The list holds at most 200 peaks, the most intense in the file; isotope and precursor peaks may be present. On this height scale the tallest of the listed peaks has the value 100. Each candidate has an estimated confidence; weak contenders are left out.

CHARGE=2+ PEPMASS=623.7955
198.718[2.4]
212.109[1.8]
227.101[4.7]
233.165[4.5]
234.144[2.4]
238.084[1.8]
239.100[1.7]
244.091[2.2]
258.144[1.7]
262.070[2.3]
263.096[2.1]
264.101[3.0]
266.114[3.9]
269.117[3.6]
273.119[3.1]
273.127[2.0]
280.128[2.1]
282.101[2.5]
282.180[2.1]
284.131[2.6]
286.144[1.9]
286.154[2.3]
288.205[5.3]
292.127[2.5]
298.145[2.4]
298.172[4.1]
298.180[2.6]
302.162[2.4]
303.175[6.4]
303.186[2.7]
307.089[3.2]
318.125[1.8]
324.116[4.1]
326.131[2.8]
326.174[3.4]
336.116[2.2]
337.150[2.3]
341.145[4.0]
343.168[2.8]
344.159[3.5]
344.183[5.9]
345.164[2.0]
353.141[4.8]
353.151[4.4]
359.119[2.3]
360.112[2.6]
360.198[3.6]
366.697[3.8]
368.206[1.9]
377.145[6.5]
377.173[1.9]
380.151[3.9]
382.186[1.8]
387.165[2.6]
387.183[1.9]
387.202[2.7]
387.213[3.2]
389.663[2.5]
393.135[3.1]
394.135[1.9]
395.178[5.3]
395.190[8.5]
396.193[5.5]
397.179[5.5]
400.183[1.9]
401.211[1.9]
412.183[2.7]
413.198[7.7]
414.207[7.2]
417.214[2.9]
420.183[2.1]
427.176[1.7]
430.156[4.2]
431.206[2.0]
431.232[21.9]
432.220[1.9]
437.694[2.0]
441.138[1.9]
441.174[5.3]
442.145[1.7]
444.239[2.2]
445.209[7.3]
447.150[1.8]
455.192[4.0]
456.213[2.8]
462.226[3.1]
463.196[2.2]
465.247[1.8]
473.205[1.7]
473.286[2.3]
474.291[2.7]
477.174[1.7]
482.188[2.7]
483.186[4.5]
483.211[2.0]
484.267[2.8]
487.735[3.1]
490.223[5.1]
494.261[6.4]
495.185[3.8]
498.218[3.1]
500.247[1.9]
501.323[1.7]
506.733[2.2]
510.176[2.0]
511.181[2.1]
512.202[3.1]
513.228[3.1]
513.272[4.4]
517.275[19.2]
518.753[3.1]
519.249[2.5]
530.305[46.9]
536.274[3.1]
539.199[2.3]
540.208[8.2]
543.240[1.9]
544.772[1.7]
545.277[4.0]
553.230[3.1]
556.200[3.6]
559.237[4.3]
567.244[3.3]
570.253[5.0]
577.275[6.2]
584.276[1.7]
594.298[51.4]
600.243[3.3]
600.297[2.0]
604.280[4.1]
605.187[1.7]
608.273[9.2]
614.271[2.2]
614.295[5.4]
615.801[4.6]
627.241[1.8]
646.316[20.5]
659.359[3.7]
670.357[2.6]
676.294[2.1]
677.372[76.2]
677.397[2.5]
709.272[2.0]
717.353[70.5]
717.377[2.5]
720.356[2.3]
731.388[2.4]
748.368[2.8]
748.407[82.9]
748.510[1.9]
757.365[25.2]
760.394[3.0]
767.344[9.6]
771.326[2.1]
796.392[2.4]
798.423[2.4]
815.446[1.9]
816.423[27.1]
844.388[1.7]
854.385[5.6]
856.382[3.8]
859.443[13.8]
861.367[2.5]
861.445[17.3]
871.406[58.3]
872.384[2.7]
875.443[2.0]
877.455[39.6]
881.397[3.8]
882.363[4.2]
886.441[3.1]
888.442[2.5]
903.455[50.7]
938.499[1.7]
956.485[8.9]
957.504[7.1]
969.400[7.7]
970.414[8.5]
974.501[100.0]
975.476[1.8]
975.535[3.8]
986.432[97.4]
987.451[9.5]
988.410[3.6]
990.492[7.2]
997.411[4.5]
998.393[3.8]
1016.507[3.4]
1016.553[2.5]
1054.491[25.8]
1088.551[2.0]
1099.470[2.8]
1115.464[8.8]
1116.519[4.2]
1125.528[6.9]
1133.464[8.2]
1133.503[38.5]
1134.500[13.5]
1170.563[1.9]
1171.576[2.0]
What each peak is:
233.165 a2
286.154 y2-NH3
303.175 y2
377.145 int(FDN)
414.207 y3-NH3
431.232 y3
441.174 int(NYY)
455.192 int(YYQ)
473.205 b4-NH3
490.223 b4
540.208 int(FDNY)
556.200 int(DNYY)
567.244 y8^2+
577.275 y4-NH3
594.298 y4
757.365 y5
854.385 y6-NH3
871.406 y6
969.400 y7-NH3
986.432 y7
1133.503 y8
1134.500 y8 isotope
Best hit: IFDNYYQQR
Confidence: 0.99
Lower-ranked matches: -
Mass error: -1.1 ppm; Intensity explained: 25%; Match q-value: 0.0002; From protein: Uncharacterized alpha-1,2-galactosyltransferase C8D2.17 (pi048, O13640); Taxon: Schizosaccharomyces pombe; Measured neutral mass: 1245.576 Da
Probable co-eluting peptide: SANPEAFGLNAR (2+, m/z 623.81): b3 273.119, y3 360.198, y4 473.286, y5 530.305, b6 570.253, y6 677.372, y7 748.407, y8 877.455, y9 974.501, y10 1088.551

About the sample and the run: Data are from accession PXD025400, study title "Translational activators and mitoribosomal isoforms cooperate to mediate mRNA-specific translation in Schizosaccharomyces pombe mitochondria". This sample is of Schizosaccharomyces pombe 927 origin. Sample conditions: material: mitochondria; extract: anti-cMyc immunoprecipitate. Digestion protease: trypsin. Instrument used: timsTOF Pro.